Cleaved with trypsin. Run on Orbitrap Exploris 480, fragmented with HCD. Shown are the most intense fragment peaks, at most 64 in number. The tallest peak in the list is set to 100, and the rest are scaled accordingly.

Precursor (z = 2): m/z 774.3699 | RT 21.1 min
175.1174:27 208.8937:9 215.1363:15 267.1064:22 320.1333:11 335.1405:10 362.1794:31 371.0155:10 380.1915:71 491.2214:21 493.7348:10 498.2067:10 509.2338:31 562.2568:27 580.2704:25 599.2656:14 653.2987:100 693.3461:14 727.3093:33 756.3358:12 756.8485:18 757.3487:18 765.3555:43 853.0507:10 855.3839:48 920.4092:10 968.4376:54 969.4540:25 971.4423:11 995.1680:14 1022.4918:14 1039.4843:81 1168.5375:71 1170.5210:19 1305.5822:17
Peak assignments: y(1) +R (175.1174), y(2) +C[Carbamidomethyl] (335.1405), y(3) +Y (498.2067), y(4) +T (599.2656), y(5) +Q (727.3093), y(6) +Q (855.3839), y(7) +L (968.4376), y(8) +A (1039.4843), y(9) +E (1168.5375), y(10) +H (1305.5822), y(10)(2+) (653.2987), b(3) +EIH (380.1915), b(4) +E (509.2338), b(5) +A (580.2704), b(6) +L (693.3461), y(8)-NH3 (1022.4918), b(3)-H2O (362.1794), b(4)-H2O (491.2214), b(5)-H2O (562.2568), a(2) (215.1363), precursor-H2O(2+) (765.3555), internal-HE (267.1064)
Assignment: EIHEALQQTYC[Carbamidomethyl]R (99%)
PTMs: carbamidomethylation on C11; Formula: C65H102N20O22S; Calculated mass: 1546.7198 Da; Precursor mass error: +3.5 ppm; Cleavages seen: 10 of 11; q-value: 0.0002